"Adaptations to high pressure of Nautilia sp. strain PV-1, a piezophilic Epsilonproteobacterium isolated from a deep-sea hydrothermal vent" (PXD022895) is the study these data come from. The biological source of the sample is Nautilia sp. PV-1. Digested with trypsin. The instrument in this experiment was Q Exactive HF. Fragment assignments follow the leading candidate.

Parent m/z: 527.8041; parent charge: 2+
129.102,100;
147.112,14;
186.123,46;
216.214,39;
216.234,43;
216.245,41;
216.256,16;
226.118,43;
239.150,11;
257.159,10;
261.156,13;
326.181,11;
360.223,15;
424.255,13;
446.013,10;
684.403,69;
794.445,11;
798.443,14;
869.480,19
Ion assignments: {"147.112": "y1 +K", "261.156": "y2 +N", "360.223": "y3 +V", "684.403": "y6 +PQV", "798.443": "y7 +N", "869.480": "y8 +A", "186.123": "b2 +GK", "257.159": "b3 +A", "794.445": "b8", "129.102": "y1-H2O", "239.150": "b3-H2O", "226.118": "b5-NH3++", "424.255": "int. PQVV"}
Ranking:
#1 GKANPQVVNK, almost certain
Molecular formula: C45H79N15O14; Monoisotopic mass: 1053.5931 Da; Precursor error: +0.5 ppm; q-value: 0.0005; From protein: Aspartyl/glutamyl-tRNA(Asn/Gln) amidotransferase subunit B (gatB, B9LA32); Order not fixed by the main ion series: G1-K2, P5-V7